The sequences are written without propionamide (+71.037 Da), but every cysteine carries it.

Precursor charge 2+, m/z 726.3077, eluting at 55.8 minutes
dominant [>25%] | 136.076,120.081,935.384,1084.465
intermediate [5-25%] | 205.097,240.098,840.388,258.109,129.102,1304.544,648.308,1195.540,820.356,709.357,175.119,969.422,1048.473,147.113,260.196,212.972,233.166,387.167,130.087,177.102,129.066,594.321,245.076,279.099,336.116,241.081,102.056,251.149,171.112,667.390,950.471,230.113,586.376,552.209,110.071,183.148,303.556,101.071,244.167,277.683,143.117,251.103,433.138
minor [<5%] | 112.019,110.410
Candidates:
1) FGYDEMDNGYLK (99%)
Elemental formula: C65H90N14O22S
Explained intensity: 57%
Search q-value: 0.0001
Ion assignments: imm. E = 102.056, imm. F = 120.081, y1-H2O = 129.102, y1-NH3 = 130.087, imm. Y = 136.076, y1 = 147.113, a2 = 177.102, b2 = 205.097, internal DE = 245.076, internal YD-CO = 251.103, y2 = 260.196, internal YD = 279.099, internal GYD = 336.116, y5 = 594.321, y6 = 709.357, y7 = 840.388, y8 = 969.422, y9 = 1084.465, y11 = 1304.544
Likely also present: EQFLDGDGWTER (2+), giving y1 = 175.119, b2 = 258.109, y5 = 648.308, y7 = 820.356, y8 = 935.384, y9 = 1048.473, y10 = 1195.540

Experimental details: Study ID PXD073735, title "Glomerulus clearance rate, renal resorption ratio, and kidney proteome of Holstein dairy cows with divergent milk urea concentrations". Species of origin: Bos taurus. Conditions of this sample: strain: German Holstein; material: kidney cortex and medulla; medium: total mixed ration, 15% crude protein. The digest was prepared with trypsin. Tandem mass spectra were obtained on Q Exactive HF.